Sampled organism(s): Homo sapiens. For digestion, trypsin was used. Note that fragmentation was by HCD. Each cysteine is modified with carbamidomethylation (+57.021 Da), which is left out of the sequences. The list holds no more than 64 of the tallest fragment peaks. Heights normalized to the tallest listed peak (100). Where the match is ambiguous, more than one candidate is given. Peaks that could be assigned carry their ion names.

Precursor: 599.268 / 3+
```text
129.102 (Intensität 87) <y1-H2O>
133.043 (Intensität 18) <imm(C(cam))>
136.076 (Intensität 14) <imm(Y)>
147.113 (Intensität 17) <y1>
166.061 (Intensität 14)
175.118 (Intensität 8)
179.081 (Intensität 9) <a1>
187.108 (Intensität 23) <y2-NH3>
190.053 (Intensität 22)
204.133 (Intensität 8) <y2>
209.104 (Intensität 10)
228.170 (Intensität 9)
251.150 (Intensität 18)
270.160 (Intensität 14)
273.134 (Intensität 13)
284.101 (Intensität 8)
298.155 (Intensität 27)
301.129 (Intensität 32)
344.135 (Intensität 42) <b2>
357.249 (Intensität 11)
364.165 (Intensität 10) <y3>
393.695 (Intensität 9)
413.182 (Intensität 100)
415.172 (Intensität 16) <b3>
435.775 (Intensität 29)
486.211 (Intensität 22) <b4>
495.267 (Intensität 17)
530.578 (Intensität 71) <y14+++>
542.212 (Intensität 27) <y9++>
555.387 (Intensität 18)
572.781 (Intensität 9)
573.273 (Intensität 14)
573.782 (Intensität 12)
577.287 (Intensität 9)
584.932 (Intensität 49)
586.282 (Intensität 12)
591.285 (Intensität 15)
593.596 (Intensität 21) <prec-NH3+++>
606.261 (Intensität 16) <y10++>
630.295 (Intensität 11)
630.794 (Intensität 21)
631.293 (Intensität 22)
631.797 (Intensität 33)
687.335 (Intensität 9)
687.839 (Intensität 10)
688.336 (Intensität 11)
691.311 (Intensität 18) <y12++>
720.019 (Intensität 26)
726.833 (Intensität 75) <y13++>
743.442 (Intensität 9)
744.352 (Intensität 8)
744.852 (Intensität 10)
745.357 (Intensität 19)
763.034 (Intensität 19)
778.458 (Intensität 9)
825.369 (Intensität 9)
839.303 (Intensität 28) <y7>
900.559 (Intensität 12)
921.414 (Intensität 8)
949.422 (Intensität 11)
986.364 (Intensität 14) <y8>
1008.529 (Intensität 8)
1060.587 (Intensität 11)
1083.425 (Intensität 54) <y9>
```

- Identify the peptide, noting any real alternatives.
  [+43.0058]-YHAAVKPFGCEECGK
ID confidence: very high